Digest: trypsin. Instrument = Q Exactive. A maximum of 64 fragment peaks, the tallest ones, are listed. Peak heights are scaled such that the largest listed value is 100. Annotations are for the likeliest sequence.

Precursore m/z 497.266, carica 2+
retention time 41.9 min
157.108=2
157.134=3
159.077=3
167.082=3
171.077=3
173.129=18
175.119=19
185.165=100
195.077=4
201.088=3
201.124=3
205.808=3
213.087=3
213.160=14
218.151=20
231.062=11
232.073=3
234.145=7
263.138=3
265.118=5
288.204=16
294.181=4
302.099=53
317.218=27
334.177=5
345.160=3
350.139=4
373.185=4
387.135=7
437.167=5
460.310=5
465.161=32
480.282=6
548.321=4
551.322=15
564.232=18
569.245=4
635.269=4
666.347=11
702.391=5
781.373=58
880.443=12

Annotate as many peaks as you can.
| m/z | ion |
|---|---|
| 218.151 | y2 |
| 317.218 | y3 |
| 480.282 | y4 |
| 551.322 | y5 |
| 666.347 | y6 |
| 781.373 | y7 |
| 880.443 | y8 |
| 213.160 | b2 |
| 201.124 | y2-17 |
| 185.165 | a2 |
| 231.062 | internal DD |
| 263.138 | internal YV |
| 302.099 | internal DDA |
| 334.177 | internal AYV |
| 465.161 | internal DDAY |

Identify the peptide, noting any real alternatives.
LVDDAYVAK - confident

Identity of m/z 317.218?
At m/z 317.218 the ion is y3, which denotes the last 3 residues (VAK), charge 1+.

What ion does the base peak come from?
The m/z 185.165 peak is a2, meaning the first 2 residues (LV), charge 1+, minus CO.

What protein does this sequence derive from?
Annexin (ANX1, B8CCQ1, Thalassiosira pseudonana), residues 215 to 223.